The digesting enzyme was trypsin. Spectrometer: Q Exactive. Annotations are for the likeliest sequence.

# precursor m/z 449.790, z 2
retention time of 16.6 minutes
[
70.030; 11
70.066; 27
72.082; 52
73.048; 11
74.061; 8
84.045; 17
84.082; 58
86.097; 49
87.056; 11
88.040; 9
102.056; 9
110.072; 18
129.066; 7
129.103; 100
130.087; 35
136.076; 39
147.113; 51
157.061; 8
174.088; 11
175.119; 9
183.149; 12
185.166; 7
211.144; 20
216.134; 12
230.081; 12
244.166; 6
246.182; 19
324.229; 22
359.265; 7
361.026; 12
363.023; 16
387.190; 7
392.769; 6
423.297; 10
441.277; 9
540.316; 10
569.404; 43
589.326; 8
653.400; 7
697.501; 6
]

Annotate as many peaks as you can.
- y(1)+, 147.113
- y(2)+, 246.182
- y(3)+, 359.265
- y(5)+, 569.404
- y(6)+, 697.501
- y(7)++, 392.769
- b(5)+, 540.316
- b(6)+, 653.400
- y(1)-H2O+, 129.103
- y(1)-NH3+, 130.087
- a(1)+, 87.056
- a(2)+, 174.088
- p-NH3++, 441.277
- int PI-CO, 183.149
- int PI, 211.144
- int SK, 216.134
- int PII, 324.229
- int PIIV, 423.297
- Imm-P, 70.066
- Imm-V, 72.082
- Imm-K-NH3, 84.082
- Imm-L/I, 86.097

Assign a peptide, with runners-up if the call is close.
NSKPIIVK, probability 0.99

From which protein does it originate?
GIY endonuclease (A0A0A7H7S9, Gibberella zeae), residues 237 to 244; the same sequence is also encoded elsewhere (other genes: 1).

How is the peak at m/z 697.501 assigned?
The ion y(6)+ gives the peak at m/z 697.501; it corresponds to the last 6 residues (KPIIVK), charge 1+.

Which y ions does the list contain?
y1, y2, y3, y5, y6 and y7.